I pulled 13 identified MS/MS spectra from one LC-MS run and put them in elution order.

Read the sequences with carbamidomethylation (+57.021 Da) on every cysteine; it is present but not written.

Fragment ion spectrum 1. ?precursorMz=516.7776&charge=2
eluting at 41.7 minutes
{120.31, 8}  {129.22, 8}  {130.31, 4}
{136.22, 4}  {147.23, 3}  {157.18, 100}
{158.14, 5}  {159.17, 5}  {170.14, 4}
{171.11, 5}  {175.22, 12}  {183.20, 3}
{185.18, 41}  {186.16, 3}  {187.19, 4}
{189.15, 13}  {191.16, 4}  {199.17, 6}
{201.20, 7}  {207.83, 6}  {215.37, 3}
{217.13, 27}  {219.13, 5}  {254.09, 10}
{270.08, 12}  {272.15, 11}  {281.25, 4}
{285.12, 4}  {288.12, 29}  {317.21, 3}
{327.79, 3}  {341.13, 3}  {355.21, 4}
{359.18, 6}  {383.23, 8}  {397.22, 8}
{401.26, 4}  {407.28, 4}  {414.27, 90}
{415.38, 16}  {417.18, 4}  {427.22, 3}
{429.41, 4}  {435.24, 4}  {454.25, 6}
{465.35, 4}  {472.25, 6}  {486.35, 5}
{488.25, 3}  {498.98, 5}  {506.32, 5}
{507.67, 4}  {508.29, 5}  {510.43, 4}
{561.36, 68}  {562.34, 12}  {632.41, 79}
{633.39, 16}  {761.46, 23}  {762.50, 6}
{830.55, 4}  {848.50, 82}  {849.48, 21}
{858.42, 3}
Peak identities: 175.22 y1, 317.21 y3, 414.27 y4, 561.36 y5, 281.25 y5++, 632.41 y6, 761.46 y7, 848.50 y8, 185.18 b2, 272.15 b3, 401.26 b4, 472.25 b5, 858.42 b9, 397.22 y4-NH3, 254.09 b3-H2O, 383.23 b4-H2O, 454.25 b5-H2O, 157.18 a2, 415.38 y4 isotope, 562.34 y5 isotope, 633.39 y6 isotope, 762.50 y7 isotope, 849.48 y8 isotope
Likeliest peptide: ALSEAFPAAR (very high, 99%)
Molecular formula: C46H73N13O14; Backbone bonds with an ion: 7 of 9; Source protein: Malonyl CoA-acyl carrier protein transacylase (fabD, A0AAX3WK24)

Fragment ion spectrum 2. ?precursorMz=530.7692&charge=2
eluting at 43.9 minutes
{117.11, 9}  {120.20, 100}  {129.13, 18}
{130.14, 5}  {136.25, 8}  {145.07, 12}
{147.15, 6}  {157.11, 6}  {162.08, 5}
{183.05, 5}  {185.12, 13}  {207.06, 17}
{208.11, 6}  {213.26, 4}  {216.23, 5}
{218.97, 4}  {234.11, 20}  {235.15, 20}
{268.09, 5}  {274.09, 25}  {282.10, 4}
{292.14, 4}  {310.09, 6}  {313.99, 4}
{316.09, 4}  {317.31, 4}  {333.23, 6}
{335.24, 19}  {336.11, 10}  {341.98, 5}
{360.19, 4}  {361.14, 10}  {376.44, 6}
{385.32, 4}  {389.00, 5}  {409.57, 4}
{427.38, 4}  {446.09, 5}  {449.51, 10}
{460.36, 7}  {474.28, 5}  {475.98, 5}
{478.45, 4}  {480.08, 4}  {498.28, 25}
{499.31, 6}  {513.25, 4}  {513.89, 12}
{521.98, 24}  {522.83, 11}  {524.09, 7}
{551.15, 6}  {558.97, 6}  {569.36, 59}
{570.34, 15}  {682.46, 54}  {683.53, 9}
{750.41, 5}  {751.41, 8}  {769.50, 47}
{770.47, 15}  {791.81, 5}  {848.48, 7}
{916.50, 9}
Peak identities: 147.15 y1, 234.11 y2, 335.24 y3, 498.28 y4, 569.36 y5, 682.46 y6, 769.50 y7, 385.32 y7++, 916.50 y8, 145.07 b2, 292.14 b3, 129.13 y1-H2O, 216.23 y2-H2O, 751.41 y7-H2O, 274.09 b3-H2O, 361.14 b4-H2O, 474.28 b5-H2O, 117.11 a2, 521.98 p-H2O++, 120.20 immonium F, 136.25 immonium Y, 499.31 y4 isotope, 570.34 y5 isotope, 683.53 y6 isotope, 770.47 y7 isotope
Likeliest peptide: GSFSLAYTSK (very high, 99%)
Molecular formula: C48H73N11O16; Backbone bonds with an ion: 8 of 9; Source protein: DUF3224 domain-containing protein (BK022_11170, A0A1S1P5R9)

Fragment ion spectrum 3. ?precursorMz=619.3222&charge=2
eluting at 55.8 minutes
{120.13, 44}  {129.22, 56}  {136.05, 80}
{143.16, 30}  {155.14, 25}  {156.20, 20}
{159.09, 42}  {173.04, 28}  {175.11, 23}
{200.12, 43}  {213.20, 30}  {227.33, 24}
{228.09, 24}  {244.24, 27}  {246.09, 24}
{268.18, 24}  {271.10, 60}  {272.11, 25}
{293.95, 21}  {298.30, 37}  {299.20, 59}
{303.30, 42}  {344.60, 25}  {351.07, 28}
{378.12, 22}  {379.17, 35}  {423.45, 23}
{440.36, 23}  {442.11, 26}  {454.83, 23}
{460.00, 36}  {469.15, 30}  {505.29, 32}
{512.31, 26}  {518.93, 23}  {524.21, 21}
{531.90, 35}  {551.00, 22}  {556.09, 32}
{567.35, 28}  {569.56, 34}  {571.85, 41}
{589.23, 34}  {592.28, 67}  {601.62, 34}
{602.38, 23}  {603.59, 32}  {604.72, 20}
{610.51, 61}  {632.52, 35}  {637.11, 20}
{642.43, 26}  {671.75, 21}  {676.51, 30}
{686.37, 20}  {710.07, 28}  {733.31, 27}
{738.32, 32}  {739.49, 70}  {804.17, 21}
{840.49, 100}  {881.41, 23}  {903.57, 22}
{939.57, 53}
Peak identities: 175.11 y1, 505.29 y4, 592.28 y5, 739.49 y6, 840.49 y7, 939.57 y8, 129.22 b2, 200.12 b3, 299.20 b4, 733.31 b8, 903.57 b10, 610.51 p-H2O++, 120.13 immonium F
Likeliest peptide: AGAVVTFSGLCR (very high, 99%)
Molecular formula: C53H88N16O16S; Backbone bonds with an ion: 9 of 11

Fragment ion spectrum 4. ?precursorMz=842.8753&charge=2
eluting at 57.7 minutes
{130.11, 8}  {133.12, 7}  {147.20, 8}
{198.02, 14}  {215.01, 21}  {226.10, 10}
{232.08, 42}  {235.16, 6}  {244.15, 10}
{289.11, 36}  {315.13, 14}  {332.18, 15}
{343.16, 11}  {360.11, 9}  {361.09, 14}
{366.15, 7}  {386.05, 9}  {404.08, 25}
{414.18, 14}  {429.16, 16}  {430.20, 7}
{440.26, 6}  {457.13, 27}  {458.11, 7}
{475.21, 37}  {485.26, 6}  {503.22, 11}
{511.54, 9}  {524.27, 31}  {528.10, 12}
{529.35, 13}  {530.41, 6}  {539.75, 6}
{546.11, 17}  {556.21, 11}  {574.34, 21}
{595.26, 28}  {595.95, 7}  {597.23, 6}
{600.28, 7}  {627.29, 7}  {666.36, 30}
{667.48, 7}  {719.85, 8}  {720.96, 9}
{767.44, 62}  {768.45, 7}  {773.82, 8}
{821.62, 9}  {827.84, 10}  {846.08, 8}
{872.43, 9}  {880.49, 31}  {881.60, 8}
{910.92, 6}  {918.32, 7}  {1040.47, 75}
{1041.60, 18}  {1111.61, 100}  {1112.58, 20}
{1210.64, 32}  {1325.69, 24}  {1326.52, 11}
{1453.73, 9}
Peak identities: 361.09 y3, 524.27 y4, 595.26 y5, 666.36 y6, 767.44 y7, 880.49 y8, 1040.47 y9, 1111.61 y10, 1210.64 y11, 1325.69 y12, 1453.73 y14, 289.11 b3, 360.11 b4, 475.21 b5, 574.34 b6, 918.32 b9, 457.13 b5-H2O, 556.21 b6-H2O, 627.29 b7-H2O, 332.18 a4, 232.08 b2 or y2, 343.16 y3-H2O or b4-NH3, 458.11 b5-H2O isotope, 667.48 y6 isotope, 768.45 y7 isotope, 881.60 y8 isotope, 1041.60 y9 isotope, 1112.58 y10 isotope, 1326.52 y12 isotope
Likeliest peptide: ACGADVACLTAAYEGR (very high, 99%)
Molecular formula: C68H109N21O25S2; Backbone bonds with an ion: 12 of 15

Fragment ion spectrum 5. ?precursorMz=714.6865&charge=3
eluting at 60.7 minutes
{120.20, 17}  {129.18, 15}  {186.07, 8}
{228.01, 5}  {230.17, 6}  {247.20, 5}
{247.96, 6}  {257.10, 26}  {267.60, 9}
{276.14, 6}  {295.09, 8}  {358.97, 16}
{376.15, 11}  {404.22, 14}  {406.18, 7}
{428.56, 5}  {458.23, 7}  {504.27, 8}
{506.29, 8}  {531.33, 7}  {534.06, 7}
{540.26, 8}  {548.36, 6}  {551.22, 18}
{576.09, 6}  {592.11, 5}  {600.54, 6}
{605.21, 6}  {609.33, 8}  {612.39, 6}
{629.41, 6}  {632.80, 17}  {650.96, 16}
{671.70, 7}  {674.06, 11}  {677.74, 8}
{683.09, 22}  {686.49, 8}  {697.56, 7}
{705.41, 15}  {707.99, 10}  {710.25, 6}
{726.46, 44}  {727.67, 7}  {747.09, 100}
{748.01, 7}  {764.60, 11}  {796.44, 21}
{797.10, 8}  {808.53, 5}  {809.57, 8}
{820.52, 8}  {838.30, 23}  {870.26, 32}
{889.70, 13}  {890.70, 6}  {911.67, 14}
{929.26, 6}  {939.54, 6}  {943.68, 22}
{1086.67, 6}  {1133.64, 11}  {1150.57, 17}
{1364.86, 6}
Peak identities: 629.41 y6, 726.46 y7, 1150.57 y10, 576.09 y10++, 632.80 y11++, 1364.86 y12, 683.09 y12++, 747.09 y14++, 796.44 y15++, 870.26 y16++, 943.68 y17++, 129.18 b2, 257.10 b3, 404.22 b4, 551.22 b5, 458.23 y4-NH3, 612.39 y6-NH3, 674.06 y12-H2O++, 376.15 a4, 889.70 b17-H2O++ or y8, 120.20 immonium F
Likeliest peptide: AGQFFVGATLNM[Oxidation]YPGPKGDR (very high, 99%)
Molecular formula: C96H144N26O28S; Backbone bonds with an ion: 10 of 19

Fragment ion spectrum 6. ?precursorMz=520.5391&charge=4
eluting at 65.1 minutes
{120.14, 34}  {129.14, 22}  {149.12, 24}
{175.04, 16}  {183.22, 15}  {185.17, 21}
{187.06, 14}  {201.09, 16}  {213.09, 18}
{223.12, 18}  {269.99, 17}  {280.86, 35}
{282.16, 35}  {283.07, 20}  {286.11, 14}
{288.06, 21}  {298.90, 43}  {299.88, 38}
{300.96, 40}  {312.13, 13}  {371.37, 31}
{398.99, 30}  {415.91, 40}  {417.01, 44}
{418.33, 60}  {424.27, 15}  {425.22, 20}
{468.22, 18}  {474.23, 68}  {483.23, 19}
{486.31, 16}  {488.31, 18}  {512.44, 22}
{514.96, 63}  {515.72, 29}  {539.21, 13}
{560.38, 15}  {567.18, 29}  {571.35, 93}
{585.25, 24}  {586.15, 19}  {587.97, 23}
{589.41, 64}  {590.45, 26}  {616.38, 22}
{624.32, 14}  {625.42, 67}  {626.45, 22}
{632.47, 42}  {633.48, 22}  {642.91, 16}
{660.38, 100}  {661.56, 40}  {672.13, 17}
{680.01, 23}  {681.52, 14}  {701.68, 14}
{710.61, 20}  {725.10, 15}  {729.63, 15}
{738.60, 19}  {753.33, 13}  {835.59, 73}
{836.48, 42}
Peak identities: 175.04 y1, 312.13 y2, 425.22 y3, 625.42 y5, 738.60 y6, 835.59 y7, 418.33 y7++, 710.61 y13++, 474.23 y13+++, 488.31 b4, 589.41 b5, 660.38 b6, 571.35 b5-H2O, 129.14 a1, 120.14 immonium F, 590.45 b5 isotope, 626.45 y5 isotope, 661.56 b6 isotope, 836.48 y7 isotope
Likeliest peptide: RLFATAPDGESVPISLLHR (very high, 99%)
Molecular formula: C93H151N27O27; Backbone bonds with an ion: 9 of 18

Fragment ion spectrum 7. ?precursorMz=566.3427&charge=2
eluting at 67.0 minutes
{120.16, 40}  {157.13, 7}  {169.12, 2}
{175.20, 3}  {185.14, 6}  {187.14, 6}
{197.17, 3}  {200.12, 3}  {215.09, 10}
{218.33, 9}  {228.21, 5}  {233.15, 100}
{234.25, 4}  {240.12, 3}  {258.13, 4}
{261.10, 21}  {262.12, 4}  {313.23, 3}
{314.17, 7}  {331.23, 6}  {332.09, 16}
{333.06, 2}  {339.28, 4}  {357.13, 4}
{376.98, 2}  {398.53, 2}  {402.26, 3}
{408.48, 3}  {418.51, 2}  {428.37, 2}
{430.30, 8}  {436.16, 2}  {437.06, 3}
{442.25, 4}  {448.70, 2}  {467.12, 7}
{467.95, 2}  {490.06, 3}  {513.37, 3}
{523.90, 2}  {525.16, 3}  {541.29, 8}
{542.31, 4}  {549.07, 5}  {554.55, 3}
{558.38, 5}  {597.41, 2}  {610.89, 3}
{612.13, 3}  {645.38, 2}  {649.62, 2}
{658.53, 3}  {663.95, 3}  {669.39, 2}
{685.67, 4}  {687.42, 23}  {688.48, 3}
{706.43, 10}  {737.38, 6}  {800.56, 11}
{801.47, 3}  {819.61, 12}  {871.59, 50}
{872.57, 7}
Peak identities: 218.33 y2, 331.23 y3, 430.30 y4, 558.38 y5, 687.42 y6, 800.56 y7, 871.59 y8, 261.10 b2, 332.09 b3, 200.12 y2-H2O, 313.23 y3-H2O, 541.29 y5-NH3, 669.39 y6-H2O, 233.15 a2, 542.31 y5-NH3 isotope, 688.48 y6 isotope, 872.57 y8 isotope
Likeliest peptide: FIAIEQVIAK (very high, 99%)
Molecular formula: C54H90N12O14; Backbone bonds with an ion: 7 of 9; Source protein: Polyphosphate kinase (ppk, A0A1S1P539)

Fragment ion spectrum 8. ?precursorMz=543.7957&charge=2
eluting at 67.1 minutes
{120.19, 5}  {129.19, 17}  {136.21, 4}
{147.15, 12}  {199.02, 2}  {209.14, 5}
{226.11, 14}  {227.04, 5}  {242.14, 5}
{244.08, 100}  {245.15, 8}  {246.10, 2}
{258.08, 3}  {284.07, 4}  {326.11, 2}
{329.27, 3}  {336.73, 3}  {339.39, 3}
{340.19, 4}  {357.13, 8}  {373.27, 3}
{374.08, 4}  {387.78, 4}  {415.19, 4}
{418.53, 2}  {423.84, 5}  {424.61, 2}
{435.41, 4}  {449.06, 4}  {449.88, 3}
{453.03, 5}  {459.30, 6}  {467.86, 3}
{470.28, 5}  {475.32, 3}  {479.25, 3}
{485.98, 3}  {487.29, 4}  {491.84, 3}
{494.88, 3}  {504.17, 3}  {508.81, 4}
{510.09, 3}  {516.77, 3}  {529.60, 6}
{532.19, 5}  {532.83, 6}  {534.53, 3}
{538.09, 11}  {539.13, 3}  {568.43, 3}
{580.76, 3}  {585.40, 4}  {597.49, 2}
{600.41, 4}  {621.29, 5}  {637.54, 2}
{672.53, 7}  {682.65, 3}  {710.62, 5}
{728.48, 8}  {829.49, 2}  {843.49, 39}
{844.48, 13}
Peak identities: 147.15 y1, 244.08 y2, 600.41 y5, 487.29 b4, 728.48 b6, 843.49 b7, 129.19 y1-H2O, 226.11 y2-H2O, 242.14 b2-NH3, 357.13 b3-NH3, 470.28 b4-NH3, 459.30 a4, 120.19 immonium F, 844.48 b7 isotope
Likeliest peptide: [Gln->pyro-Glu]-QFDLKLDPK (very high, 99%)
Molecular formula: C51H79N11O15; Backbone bonds with an ion: 4 of 8; Source protein: PepSY domain-containing protein (BK022_25465, A0A1S1P009)

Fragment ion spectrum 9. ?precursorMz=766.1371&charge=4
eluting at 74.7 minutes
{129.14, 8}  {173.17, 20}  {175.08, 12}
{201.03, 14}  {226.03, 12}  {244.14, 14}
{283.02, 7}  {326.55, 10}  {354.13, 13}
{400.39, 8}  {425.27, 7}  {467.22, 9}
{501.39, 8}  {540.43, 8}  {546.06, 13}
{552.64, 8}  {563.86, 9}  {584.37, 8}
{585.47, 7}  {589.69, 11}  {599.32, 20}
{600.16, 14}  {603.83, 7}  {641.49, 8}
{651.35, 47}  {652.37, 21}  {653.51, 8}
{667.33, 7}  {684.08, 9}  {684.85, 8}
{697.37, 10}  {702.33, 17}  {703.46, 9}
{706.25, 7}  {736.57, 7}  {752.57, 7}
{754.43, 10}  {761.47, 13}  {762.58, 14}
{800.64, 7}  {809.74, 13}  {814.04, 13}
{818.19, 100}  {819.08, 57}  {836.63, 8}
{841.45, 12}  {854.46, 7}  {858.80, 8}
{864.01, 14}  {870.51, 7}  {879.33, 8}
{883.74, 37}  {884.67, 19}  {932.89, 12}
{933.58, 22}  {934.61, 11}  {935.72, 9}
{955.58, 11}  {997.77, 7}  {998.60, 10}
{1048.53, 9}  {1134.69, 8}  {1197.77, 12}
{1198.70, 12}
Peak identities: 175.08 y1, 651.35 y5, 836.63 y7, 933.58 y8, 467.22 y8++, 1134.69 y10, 641.49 y11++, 818.19 y14++, 883.74 y15++, 589.69 y15+++, 932.89 y16++, 201.03 b2, 841.45 b7, 563.86 b10++, 599.32 b11++, 955.58 b17-H2O++, 173.17 a2, 652.37 y5 isotope, 934.61 y8 isotope
Likeliest peptide: AEELLREIDGAVMPQQFSNPANPEIHR (very high, 99%)
Molecular formula: C132H209N39O43S; Backbone bonds with an ion: 12 of 26

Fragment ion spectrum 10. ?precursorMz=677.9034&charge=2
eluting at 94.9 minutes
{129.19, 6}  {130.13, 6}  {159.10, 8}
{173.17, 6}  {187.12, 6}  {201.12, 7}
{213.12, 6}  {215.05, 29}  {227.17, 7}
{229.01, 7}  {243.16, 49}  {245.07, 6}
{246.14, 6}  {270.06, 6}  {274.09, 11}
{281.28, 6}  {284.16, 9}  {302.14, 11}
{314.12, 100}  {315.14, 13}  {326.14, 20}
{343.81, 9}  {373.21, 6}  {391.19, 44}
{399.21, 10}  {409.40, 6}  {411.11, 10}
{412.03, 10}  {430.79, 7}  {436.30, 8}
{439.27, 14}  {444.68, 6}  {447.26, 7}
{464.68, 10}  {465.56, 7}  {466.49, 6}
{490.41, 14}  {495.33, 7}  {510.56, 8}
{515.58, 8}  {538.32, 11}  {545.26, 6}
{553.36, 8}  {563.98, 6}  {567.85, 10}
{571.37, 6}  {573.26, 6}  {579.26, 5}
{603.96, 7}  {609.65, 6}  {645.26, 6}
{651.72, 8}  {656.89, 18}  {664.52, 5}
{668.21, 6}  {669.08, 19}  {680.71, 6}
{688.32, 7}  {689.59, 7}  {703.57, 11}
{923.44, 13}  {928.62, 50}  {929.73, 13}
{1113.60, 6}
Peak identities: 391.19 y3, 490.41 y4, 928.62 y8, 464.68 y8++, 243.16 b2, 314.12 b3, 129.19 y1-H2O, 130.13 y1-NH3, 373.21 y3-H2O, 409.40 b4-H2O, 215.05 a2, 399.21 a4, 669.08 p-H2O++, 929.73 y8 isotope
Likeliest peptide: LEALPDLIVPFK (high, 90%)
Molecular formula: C66H107N13O17; Backbone bonds with an ion: 5 of 11; Source protein: RNA pyrophosphohydrolase (rppH, A0AAX3WLS6)

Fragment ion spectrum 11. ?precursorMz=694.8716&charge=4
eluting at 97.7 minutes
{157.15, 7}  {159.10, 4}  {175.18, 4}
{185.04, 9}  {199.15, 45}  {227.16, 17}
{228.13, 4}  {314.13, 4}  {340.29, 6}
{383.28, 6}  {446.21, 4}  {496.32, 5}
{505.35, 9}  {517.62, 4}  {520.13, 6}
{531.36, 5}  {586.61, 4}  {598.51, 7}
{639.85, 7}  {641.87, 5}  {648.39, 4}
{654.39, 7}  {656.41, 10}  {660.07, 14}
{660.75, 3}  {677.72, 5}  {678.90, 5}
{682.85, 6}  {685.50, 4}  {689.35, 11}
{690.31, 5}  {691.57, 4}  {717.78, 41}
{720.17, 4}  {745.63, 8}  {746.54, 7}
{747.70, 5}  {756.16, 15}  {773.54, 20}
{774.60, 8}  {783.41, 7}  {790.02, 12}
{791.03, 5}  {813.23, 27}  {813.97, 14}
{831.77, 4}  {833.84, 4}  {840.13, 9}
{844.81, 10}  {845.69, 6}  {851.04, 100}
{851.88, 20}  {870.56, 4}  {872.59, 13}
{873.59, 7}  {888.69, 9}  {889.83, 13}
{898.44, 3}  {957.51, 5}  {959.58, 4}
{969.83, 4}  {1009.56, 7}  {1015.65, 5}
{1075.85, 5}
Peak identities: 175.18 y1, 531.36 y5, 660.07 y6, 773.54 y7, 872.59 y8, 1009.56 y9, 505.35 y9++, 717.78 y19+++, 813.23 y22+++, 851.04 y23+++, 888.69 y24+++, 227.16 b2, 340.29 b3, 691.57 b13++, 157.15 y1-H2O, 689.35 y12-H2O++, 199.15 a2, 844.81 b23+++ or y23-H2O+++, 159.10 immonium W, 774.60 y7 isotope, 873.59 y8 isotope
Likeliest peptide: LILATDPDREGEAISWHVIEALTAR (very high, 99%)
Molecular formula: C123H198N34O39; Backbone bonds with an ion: 11 of 24; Source protein: DNA topoisomerase 1 (topA, A0AAX3WAC4)

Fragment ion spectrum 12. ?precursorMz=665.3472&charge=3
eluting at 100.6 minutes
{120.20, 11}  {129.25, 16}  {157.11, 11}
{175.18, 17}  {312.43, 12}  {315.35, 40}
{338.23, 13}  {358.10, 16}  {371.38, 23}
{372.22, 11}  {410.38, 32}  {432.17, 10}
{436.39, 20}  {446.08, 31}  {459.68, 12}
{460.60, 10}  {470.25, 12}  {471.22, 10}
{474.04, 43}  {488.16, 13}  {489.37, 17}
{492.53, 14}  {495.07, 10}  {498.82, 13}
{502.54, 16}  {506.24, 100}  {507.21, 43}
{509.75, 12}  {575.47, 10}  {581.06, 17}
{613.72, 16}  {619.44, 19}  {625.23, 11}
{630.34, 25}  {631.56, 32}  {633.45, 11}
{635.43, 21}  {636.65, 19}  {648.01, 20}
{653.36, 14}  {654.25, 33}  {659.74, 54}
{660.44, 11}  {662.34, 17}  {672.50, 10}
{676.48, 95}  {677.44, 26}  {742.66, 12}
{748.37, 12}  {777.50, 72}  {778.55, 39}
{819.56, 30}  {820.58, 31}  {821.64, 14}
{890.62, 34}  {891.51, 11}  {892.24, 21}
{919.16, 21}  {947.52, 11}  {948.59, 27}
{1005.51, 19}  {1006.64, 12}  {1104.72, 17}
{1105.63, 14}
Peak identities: 175.18 y1, 338.23 y2, 506.24 y4, 619.44 y5, 676.48 y6, 777.50 y7, 890.62 y8, 446.08 y8++, 470.25 b5, 672.50 b7, 410.38 b8++, 1005.51 b10, 1104.72 b11, 489.37 y4-NH3, 129.25 a2, 157.11 b2 or y1-H2O, 819.56 b8 or y15++, 120.20 immonium F, 507.21 y4 isotope, 677.44 y6 isotope, 778.55 y7 isotope, 891.51 y8 isotope, 1006.64 b10 isotope, 1105.63 b11 isotope
Likeliest peptide: VGEALSDFEGVLTGLPAYR (very high, 99%)
Molecular formula: C90H140N22O29; Backbone bonds with an ion: 11 of 18

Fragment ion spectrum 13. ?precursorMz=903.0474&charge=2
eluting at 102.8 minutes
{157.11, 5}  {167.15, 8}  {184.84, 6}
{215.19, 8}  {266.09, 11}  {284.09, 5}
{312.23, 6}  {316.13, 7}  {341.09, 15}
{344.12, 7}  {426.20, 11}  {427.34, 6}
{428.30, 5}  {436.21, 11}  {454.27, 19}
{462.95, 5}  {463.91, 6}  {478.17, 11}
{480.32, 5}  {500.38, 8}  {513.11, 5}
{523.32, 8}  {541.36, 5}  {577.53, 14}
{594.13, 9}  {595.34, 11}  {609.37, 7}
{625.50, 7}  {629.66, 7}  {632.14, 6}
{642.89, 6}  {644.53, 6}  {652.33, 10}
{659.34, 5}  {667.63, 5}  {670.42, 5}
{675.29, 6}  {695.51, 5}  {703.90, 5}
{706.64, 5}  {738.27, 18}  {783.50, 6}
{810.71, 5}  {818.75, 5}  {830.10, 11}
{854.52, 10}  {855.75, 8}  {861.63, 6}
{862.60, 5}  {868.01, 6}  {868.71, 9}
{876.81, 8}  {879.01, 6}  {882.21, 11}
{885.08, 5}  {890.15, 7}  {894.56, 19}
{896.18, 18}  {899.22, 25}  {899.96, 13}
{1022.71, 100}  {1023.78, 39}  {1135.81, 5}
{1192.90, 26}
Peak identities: 644.53 y6, 854.52 y8, 1022.71 y10, 1135.81 y11, 1192.90 y12, 670.42 b7, 783.50 b8, 426.20 y4-H2O, 312.23 b3-H2O, 595.34 b6-H2O, 652.33 b7-H2O, 215.19 a2, 1023.78 y10 isotope
Likeliest peptide: ELSPSVGIPAPILSIALK (high, 90%)
Molecular formula: C84H145N19O24; Backbone bonds with an ion: 5 of 17

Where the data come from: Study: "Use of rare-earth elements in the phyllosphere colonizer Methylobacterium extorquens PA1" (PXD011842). This one is from Methylorubrum extorquens PA1. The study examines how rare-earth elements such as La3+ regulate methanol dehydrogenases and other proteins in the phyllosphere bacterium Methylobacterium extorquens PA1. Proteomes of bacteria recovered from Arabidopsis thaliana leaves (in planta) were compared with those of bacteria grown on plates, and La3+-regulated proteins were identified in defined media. Recorded for this sample: strain: PA1; material: bacterial cells; setting: in planta (Arabidopsis thaliana phyllosphere). Digestion protease: trypsin. The peptide ions were fragmented by HCD; the mass spectrometer was Orbitrap Fusion. Expect fragment mass errors of up to 0.5 m/z.